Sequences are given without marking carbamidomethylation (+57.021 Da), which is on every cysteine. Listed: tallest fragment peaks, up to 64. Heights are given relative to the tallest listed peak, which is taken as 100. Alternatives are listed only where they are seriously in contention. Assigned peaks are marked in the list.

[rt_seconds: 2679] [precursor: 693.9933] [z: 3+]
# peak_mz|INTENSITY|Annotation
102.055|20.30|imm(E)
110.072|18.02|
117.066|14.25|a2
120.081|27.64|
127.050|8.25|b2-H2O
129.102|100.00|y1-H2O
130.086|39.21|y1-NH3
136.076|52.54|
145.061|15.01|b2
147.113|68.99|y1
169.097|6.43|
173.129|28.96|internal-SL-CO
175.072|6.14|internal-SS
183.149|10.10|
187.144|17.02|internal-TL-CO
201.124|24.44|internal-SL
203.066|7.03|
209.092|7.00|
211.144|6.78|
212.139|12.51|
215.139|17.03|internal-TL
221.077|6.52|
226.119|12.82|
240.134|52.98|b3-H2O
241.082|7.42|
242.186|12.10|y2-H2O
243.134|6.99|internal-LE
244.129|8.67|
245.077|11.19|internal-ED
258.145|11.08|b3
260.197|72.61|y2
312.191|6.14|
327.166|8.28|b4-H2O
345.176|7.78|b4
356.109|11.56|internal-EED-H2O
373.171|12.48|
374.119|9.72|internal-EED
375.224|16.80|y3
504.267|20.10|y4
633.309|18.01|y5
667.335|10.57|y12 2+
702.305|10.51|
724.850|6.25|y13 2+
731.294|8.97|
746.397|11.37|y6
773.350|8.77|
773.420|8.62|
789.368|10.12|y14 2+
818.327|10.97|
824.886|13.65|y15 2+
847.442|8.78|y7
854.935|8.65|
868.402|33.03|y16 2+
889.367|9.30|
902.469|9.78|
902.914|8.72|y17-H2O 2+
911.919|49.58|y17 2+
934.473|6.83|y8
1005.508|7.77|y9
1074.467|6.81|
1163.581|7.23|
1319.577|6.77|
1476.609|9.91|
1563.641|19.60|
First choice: GSLSSAEDRGDASTLEEDLK - 99%
Calculated mass: 2078.9604 Da; Precursor mass error: -1.1 ppm; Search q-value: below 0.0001; Species: Mus musculus; Precursor neutral mass: 2078.958 Da; Order not fixed by the main ion series: G1-S2, R9-D11

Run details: The specimen is from Mus musculus. Sample details: fraction: SAX fraction pH 3. The enzyme used for digestion was trypsin. Fragmentation technique: HCD.